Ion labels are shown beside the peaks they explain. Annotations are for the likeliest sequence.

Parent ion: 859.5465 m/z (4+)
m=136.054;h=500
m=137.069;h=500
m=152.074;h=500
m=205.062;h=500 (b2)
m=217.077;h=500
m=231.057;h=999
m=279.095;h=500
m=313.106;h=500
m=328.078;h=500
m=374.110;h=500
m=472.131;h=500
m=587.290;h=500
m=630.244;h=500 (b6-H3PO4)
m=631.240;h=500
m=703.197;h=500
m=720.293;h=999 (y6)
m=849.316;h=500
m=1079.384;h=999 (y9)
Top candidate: M[+15.9949]GT[+79.9663]NDLPET[+79.9663]TDDEEGDDDDDDDEDEEEAK
Confidence: very weak, 25%
Could also be: M[+15.9949]GT[+79.9663]NDLPETT[+79.9663]DDEEGDDDDDDDEDEEEAK (very weak, 25%); M[+15.9949]GTNDLPET[+79.9663]T[+79.9663]DDEEGDDDDDDDEDEEEAK (very weak, 10%)
Localization is not certain.
Measured neutral mass: 3434.157 Da

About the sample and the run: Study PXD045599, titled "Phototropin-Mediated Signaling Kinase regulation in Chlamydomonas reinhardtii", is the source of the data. The sample was taken from Chlamydomonas reinhardtii. Phosphoproteomics of Chlamydomonas reinhardtii wild type and phototropin mutant cells to find kinases in the phototropin signaling pathway. Cells were dark acclimated and then exposed to blue light. Proteins were proteolysed with trypsin. Measurements were performed with TripleTOF 5600 as the instrument.